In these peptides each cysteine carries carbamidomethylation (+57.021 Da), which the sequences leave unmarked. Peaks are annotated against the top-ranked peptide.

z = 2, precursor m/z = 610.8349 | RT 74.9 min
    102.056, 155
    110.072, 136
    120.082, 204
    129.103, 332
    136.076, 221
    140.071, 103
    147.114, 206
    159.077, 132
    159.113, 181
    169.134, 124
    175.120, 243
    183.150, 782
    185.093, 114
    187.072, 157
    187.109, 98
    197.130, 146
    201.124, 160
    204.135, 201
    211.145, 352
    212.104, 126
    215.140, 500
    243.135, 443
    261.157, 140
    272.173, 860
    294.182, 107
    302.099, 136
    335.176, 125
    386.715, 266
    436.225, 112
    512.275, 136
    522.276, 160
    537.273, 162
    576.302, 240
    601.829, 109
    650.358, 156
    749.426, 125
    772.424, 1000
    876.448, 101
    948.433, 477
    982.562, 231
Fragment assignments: 147.114 is y1+, 204.135 is y2+, 335.176 is y3+, 436.225 is y4+, 537.273 is y5+, 650.358 is y6+, 749.426 is y7+, 129.103 is y1-H2O+, 187.109 is y2-NH3+, 212.104 is b2-H2O+, 601.829 is parent-H2O++, 102.056 is imm(E)
Candidate: QTLEVITTMGK, very likely, 90%
Formula: C52H93N13O18S | Error: +5.7 ppm | Intensity explained: 20% | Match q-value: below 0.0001 | Stretches of unproven order: Q1-E4

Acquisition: organism=Candida albicans. Cleaved with trypsin. Acquisition details: instrument LTQ Orbitrap Elite, fragmentation HCD.